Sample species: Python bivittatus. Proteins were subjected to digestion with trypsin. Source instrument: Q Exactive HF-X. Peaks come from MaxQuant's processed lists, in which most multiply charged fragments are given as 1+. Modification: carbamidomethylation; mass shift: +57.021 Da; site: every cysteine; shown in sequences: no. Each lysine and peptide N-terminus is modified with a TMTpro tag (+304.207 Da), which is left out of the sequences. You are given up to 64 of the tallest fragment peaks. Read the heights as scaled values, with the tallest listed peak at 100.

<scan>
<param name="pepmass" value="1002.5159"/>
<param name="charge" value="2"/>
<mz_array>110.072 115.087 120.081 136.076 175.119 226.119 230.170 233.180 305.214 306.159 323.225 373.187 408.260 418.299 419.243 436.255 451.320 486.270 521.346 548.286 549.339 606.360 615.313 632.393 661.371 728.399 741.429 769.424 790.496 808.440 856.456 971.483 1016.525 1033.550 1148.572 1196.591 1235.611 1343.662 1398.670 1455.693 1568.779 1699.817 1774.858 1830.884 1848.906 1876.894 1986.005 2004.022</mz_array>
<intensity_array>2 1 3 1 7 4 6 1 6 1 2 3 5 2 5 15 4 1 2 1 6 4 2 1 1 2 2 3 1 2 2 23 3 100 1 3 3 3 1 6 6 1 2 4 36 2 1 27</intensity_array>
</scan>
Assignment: MLGYSDPQFIELMR, 99%
Chemical formula: C84[13C]7H143N19[15N]2O25S2
Intensity explained: 79%
Cleavages seen: 12 of 13
From protein: Citrate synthase (CS, A0A9F2Q3X3)
Residues: 246-259
Taxon: Python bivittatus
Termini: one end was not made by the enzyme
Order taken from the database: P7-Q8
Assignments: imm. F 120.081, imm. Y 136.076, y1 175.119, internal-PQ 226.119, intact tag 305.214, y2 306.159, internal-PQF 373.187, a1 408.260, y3 419.243, b1 436.255, internal-PQFI 486.270, a2 521.346, y4 548.286, b2 549.339, b3 606.360, internal-PQFIE 615.313, y5 661.371, internal-PQFIEL 728.399, a4 741.429, b4 769.424, y6 808.440, b5 856.456, b6 971.483, y8-NH3 1016.525, y8 1033.550, y9 1148.572, b8 1196.591, y10 1235.611, b9 1343.662, y11 1398.670, y12 1455.693, y13 1568.779, precursor 2004.022